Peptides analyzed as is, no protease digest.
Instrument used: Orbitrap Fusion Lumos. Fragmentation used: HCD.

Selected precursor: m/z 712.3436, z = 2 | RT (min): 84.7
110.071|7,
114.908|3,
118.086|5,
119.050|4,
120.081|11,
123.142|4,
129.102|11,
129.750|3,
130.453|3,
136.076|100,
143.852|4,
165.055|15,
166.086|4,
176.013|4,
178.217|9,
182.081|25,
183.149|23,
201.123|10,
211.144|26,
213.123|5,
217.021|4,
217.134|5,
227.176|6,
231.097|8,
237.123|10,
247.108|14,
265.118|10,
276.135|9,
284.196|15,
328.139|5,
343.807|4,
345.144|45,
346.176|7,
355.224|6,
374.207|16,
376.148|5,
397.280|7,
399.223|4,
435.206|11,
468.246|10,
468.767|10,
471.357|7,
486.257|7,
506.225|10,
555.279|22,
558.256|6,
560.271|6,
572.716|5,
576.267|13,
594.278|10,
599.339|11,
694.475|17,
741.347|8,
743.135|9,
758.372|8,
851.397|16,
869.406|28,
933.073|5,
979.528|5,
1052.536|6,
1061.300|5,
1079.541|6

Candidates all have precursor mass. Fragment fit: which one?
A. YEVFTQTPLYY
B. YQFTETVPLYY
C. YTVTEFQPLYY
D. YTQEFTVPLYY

Option C, YTVTEFQPLYY.

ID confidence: 99%
Fragment annotation:
120.081 → immonium F
136.076 → immonium Y
182.081 → y1
183.149 → int. PL-CO
201.123 → int. TV
211.144 → int. PL
231.097 → int. TE
237.123 → a2
247.108 → b2-H2O
265.118 → b2
276.135 → int. FQ
345.144 → y2
346.176 → b3-H2O
374.207 → int. PLY
506.225 → int. TEFQ
555.279 → y4
576.267 → b5-H2O
594.278 → b5
741.347 → b6
851.397 → b7-H2O
869.406 → b7
1079.541 → b9